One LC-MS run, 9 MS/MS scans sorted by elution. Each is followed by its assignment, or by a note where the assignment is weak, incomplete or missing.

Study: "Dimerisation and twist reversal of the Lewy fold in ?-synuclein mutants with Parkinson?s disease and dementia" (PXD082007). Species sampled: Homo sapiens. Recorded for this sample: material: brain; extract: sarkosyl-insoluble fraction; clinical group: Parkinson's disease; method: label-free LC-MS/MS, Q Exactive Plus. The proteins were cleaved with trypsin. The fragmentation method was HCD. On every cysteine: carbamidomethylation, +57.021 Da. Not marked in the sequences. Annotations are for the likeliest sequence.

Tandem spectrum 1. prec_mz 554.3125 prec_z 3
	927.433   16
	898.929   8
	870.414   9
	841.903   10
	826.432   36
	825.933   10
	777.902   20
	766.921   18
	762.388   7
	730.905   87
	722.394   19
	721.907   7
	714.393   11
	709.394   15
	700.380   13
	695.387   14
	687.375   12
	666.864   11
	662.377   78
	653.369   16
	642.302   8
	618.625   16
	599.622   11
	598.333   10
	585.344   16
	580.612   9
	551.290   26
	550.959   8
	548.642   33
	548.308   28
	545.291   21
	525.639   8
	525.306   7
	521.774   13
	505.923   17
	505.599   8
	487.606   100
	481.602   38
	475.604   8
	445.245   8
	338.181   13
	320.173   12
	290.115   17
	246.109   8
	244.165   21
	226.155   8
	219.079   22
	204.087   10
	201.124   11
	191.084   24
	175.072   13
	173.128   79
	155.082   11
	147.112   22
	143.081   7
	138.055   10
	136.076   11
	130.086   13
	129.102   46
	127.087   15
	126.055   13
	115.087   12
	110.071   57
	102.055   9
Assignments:
- 102.06: imm(E)
- 110.07: imm(H)
- 129.10: y1-H2O
- 130.09: y1-NH3
- 147.11: y1
- 173.13: a2
- 201.12: b2
- 226.16: y2-H2O
- 244.17: y2
- 320.17: b3-H2O
- 338.18: b3
- 487.61: y12³⁺
- 548.31: precursor-H2O³⁺
- 548.64: precursor-NH3³⁺
- 653.37: y11-H2O²⁺
- 662.38: y11²⁺
- 700.38: b12-H2O²⁺
- 721.91: y12-H2O²⁺
- 722.39: y12-NH3²⁺
- 730.91: y12²⁺
Peptide: SLHSIIRHRESTPK
Reliability: favoured

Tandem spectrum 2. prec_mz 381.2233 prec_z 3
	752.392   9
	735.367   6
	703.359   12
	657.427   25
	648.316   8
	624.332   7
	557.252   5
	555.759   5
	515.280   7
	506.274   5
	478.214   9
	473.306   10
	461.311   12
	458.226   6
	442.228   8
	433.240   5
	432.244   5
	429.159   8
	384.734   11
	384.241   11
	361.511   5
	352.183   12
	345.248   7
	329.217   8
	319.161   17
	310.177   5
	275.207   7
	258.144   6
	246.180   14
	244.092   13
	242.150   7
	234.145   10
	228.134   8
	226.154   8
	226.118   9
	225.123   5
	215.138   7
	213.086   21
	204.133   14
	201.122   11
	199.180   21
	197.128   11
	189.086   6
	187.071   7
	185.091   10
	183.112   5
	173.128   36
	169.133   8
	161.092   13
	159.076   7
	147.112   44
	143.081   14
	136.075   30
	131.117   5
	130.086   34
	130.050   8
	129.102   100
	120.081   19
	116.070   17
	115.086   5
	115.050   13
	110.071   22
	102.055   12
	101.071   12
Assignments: none
Peptide: none found

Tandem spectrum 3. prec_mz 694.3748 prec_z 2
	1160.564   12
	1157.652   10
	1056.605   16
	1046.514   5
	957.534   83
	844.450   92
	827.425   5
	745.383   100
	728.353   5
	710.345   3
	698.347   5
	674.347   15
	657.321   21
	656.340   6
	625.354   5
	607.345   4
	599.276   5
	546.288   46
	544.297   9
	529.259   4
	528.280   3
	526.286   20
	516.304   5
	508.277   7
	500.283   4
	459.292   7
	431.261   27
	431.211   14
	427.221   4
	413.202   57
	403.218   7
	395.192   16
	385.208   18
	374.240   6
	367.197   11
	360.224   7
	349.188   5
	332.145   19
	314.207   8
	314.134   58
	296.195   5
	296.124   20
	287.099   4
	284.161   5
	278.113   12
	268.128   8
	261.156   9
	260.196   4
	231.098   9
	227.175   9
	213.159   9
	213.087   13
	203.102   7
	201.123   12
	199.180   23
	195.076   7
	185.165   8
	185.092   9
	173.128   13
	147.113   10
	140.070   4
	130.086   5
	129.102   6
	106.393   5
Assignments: none
Peptide: unknown

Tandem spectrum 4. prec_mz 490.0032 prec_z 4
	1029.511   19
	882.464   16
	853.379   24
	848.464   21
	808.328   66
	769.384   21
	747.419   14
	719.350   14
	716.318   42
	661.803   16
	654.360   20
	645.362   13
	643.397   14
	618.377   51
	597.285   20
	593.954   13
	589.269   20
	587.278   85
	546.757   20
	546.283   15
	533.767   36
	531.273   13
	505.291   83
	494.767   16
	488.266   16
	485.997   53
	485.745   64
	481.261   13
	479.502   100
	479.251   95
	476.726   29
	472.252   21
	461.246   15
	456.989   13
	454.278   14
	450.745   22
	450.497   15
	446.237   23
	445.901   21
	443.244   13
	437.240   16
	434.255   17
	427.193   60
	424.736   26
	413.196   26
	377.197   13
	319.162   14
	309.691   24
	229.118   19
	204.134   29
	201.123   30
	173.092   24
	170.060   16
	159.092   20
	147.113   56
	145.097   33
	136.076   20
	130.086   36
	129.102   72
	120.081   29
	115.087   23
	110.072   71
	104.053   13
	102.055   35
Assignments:
- 102.06: imm(E)
- 120.08: imm(F)
- 129.10: y1-H2O
- 130.09: y1-NH3
- 147.11: y1
- 309.69: y5²⁺
- 485.75: precursor-NH3⁴⁺
- 486.00: precursor-NH3⁴⁺+i
- 488.27: y4-NH3
- 505.29: y4
- 618.38: y5
- 747.42: y6
Peptide: TLAETERFFDELTKEK
Reliability: probable

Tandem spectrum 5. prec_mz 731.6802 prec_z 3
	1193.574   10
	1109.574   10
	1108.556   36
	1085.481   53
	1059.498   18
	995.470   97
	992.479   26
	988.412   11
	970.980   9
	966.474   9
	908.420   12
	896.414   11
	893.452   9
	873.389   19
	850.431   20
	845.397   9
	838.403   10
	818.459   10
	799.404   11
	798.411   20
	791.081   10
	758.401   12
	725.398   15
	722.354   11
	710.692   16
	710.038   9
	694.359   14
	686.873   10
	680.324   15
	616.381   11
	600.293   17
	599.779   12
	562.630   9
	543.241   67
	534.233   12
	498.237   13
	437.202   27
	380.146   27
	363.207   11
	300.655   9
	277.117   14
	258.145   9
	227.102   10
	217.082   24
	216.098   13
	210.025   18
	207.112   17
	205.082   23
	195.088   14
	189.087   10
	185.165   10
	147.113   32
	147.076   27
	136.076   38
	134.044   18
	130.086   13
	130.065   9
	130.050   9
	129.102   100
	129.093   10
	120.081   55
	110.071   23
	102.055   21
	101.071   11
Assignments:
- 101.07: imm(Q)
- 110.07: imm(H)
- 120.08: imm(F)
- 129.10: y1-H2O
- 130.09: y1-NH3
- 136.08: imm(Y)
- 147.11: y1
- 189.09: int. TD-CO
- 217.08: int. TD
- 300.66: y4²⁺
- 437.20: y7²⁺
- 498.24: b7²⁺
- 534.23: y9-H2O²⁺
- 543.24: y9²⁺
- 599.78: y10²⁺
- 600.29: y4
- 680.32: b11-H2O²⁺
- 694.36: b5
- 873.39: y7
- 988.41: y8
- 995.47: b7
- 1085.48: y9
- 1108.56: b8
Peptide: VFRQYWDIPDGTDCHRK
Reliability: probable

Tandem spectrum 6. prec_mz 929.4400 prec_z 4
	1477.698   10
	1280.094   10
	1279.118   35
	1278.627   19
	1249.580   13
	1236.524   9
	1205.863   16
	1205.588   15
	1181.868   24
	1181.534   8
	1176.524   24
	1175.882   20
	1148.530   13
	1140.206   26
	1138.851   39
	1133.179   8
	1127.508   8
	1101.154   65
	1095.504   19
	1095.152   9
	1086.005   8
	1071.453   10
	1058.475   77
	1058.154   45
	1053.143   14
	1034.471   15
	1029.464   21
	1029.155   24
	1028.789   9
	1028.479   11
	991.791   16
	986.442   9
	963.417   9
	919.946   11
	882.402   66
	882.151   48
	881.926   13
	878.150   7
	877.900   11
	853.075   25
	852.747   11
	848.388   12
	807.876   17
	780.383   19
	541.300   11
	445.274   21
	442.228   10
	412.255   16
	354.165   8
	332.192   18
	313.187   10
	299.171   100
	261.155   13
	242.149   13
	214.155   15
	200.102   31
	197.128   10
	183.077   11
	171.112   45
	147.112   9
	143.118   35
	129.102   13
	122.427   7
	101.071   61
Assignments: none
Peptide: unknown
Part of the spectrum fits: VAQLEAQCQEPCKDTVQIHDITGKDCQDIANK (4+), giving y1 147.11, b2 171.11, y2 261.16, b3 299.17, y3 332.19, b4 412.26, y4 445.27, b5 541.30, y7 848.39, y8 963.42, b9 1028.48, y10 1148.53, y11 1249.58, y13 1477.70

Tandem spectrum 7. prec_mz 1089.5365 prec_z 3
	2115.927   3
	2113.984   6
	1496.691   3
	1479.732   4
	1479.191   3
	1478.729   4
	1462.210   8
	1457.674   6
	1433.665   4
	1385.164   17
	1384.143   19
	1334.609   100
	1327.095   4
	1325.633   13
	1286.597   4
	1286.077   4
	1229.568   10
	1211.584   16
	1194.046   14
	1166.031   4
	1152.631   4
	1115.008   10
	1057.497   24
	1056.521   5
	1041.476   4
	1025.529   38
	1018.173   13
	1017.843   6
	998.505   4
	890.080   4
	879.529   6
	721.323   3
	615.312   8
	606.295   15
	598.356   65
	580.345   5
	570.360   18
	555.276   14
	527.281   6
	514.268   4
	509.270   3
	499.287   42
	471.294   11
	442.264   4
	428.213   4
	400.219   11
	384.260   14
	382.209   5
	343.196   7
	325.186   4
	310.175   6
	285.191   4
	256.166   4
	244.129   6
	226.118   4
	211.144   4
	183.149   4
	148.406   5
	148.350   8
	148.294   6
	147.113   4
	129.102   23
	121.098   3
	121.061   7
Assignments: none
Peptide: unknown
Part of the spectrum fits: VDKGVVPLAGTDGETTTQGLDGLSERCAQYK (3+), giving y1 147.11, y2 310.18, b3 343.20, b4 400.22, b5 499.29, y4 509.27, b6 598.36, b9 879.53, y8 1041.48, b12 1152.63, y10 1211.58, y19 2113.98

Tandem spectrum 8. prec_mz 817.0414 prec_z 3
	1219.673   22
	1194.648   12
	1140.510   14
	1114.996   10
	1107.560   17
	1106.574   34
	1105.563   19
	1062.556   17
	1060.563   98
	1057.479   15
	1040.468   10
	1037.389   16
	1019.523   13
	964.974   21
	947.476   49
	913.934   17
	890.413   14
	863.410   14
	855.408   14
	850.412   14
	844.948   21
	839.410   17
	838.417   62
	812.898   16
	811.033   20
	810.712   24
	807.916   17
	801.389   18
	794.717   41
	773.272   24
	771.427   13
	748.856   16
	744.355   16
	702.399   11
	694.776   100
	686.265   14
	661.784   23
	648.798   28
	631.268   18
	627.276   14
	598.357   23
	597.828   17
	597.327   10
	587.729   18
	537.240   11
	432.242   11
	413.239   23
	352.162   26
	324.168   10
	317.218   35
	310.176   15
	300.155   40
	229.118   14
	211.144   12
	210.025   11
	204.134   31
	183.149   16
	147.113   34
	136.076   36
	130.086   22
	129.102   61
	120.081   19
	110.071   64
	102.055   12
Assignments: none
Peptide: unidentified

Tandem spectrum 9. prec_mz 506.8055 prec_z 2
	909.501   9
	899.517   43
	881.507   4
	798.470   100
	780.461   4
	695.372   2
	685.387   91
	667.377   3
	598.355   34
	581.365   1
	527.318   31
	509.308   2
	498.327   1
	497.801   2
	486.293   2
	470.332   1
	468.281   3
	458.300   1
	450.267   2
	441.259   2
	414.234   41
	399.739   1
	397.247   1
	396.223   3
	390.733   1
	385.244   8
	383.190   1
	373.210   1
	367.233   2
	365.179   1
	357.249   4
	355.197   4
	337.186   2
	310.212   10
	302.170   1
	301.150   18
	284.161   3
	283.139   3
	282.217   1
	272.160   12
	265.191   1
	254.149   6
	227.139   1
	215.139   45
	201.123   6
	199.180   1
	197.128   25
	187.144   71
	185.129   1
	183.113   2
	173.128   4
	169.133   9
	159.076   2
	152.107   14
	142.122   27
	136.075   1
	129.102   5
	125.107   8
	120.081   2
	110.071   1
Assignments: none
Peptide: no confident match